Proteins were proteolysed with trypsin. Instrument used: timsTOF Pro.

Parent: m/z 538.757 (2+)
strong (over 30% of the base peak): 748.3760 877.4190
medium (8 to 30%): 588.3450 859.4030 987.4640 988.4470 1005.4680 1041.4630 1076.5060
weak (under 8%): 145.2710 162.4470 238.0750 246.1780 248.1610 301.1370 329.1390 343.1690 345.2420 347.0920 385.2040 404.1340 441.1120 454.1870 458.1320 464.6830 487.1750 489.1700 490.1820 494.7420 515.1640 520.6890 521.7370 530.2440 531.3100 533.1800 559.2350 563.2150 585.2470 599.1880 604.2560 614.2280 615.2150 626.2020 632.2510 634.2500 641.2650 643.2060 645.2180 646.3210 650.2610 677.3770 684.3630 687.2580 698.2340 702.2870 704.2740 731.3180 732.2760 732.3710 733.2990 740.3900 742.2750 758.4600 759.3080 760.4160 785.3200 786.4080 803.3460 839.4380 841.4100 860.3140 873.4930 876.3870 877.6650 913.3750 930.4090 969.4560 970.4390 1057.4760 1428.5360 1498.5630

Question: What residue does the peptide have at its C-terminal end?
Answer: It is lysine (K).

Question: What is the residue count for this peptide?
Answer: 9 residues in total.

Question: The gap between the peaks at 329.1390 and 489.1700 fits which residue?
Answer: Subtraction gives 160.0310, which matches the residue mass of cysteine (C) with carbamidomethylation (160.0306).

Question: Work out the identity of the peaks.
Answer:
m/z 246.1780: y2
m/z 329.1390: b3
m/z 345.2420: y3
m/z 404.1340: int. C[+57.0215]GW
m/z 489.1700: b4
m/z 530.2440: precursor-17^2+
m/z 533.1800: int. EC[+57.0215]GW
m/z 588.3450: y5
m/z 704.2740: a6
m/z 732.2760: b6
m/z 748.3760: y6
m/z 859.4030: y7-18
m/z 877.4190: y7
m/z 913.3750: b8-17
m/z 930.4090: b8
m/z 987.4640: y8-18
m/z 988.4470: y8-17
m/z 1005.4680: y8
m/z 1076.5060: precursor

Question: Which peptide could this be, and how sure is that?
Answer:
- AQEC[+57.0215]GWVVK (0.99)

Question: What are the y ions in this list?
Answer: y2, y3, y5, y6, y7 and y8.